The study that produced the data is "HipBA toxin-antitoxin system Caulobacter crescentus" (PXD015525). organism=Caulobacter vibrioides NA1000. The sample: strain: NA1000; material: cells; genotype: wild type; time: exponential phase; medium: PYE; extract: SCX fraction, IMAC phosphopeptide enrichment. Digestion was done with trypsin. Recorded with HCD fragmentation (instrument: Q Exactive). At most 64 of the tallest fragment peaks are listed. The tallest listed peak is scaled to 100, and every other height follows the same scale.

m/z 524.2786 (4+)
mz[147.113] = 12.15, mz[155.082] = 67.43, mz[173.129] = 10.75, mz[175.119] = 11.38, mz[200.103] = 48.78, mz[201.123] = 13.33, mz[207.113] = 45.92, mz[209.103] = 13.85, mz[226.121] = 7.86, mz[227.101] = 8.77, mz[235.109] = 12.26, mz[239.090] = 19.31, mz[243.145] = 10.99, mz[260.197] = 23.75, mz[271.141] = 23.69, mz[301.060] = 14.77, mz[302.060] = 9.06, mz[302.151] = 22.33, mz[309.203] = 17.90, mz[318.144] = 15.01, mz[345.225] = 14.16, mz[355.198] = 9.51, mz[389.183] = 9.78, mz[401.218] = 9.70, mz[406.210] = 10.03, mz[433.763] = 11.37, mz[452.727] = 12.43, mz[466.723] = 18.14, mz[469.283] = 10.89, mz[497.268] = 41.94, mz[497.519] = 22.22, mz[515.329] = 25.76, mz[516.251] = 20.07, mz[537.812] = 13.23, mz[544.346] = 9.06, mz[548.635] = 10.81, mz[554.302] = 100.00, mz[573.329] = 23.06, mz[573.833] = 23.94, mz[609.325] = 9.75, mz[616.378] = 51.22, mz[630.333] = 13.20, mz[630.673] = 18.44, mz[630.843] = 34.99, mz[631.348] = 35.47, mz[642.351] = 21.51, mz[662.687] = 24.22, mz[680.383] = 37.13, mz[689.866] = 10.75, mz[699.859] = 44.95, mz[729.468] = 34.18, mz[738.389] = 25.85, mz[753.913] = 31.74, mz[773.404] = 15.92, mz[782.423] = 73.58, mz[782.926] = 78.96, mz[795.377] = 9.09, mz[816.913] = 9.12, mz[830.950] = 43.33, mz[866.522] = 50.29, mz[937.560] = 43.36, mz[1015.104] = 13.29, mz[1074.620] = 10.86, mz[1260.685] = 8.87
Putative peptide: GAAAYPGFVDAHAHLTGIGLR
Posterior probability: 99%
Precursor error: +2.2 ppm; Intensity explained: 67%; Precursor neutral mass: 2093.085 Da
Annotated peaks:
mz[147.113] = 12.15 <?>, mz[155.082] = 67.43 <internal-PG>, mz[173.129] = 10.75 <?>, mz[175.119] = 11.38 <y1>, mz[200.103] = 48.78 <b3>, mz[201.123] = 13.33 <?>, mz[207.113] = 45.92 <internal-AY-CO>, mz[209.103] = 13.85 <internal-AH>, mz[226.121] = 7.86 <?>, mz[227.101] = 8.77 <?>, mz[235.109] = 12.26 <internal-AY>, mz[239.090] = 19.31 <?>, mz[243.145] = 10.99 <a4>, mz[260.197] = 23.75 <?>, mz[271.141] = 23.69 <b4>, mz[301.060] = 14.77 <?>, mz[302.060] = 9.06 <?>, mz[302.151] = 22.33 <internal-PGF>, mz[309.203] = 17.90 <?>, mz[318.144] = 15.01 <internal-YPG>, mz[345.225] = 14.16 <y3>, mz[355.198] = 9.51 <?>, mz[389.183] = 9.78 <internal-AYPG>, mz[401.218] = 9.70 <internal-PGFV>, mz[406.210] = 10.03 <?>, mz[433.763] = 11.37 <y8²⁺>, mz[452.727] = 12.43 <?>, mz[466.723] = 18.14 <?>, mz[469.283] = 10.89 <y9²⁺>, mz[497.268] = 41.94 <?>, mz[497.519] = 22.22 <?>, mz[515.329] = 25.76 <y5>, mz[516.251] = 20.07 <?>, mz[537.812] = 13.23 <y10²⁺>, mz[544.346] = 9.06 <?>, mz[548.635] = 10.81 <?>, mz[554.302] = 100.00 <y16³⁺>, mz[573.329] = 23.06 <y11²⁺>, mz[573.833] = 23.94 <y11²⁺+i>, mz[609.325] = 9.75 <?>, mz[616.378] = 51.22 <y6>, mz[630.333] = 13.20 <?>, mz[630.673] = 18.44 <?>, mz[630.843] = 34.99 <y12²⁺>, mz[631.348] = 35.47 <y12²⁺+i>, mz[642.351] = 21.51 <?>, mz[662.687] = 24.22 <?>, mz[680.383] = 37.13 <y13²⁺>, mz[689.866] = 10.75 <?>, mz[699.859] = 44.95 <?>, mz[729.468] = 34.18 <y7>, mz[738.389] = 25.85 <?>, mz[753.913] = 31.74 <y14²⁺>, mz[773.404] = 15.92 <?>, mz[782.423] = 73.58 <y15²⁺>, mz[782.926] = 78.96 <y15²⁺+i>, mz[795.377] = 9.09 <?>, mz[816.913] = 9.12 <?>, mz[830.950] = 43.33 <y16²⁺>, mz[866.522] = 50.29 <y8>, mz[937.560] = 43.36 <y9>, mz[1015.104] = 13.29 <?>, mz[1074.620] = 10.86 <y10>, mz[1260.685] = 8.87 <y12>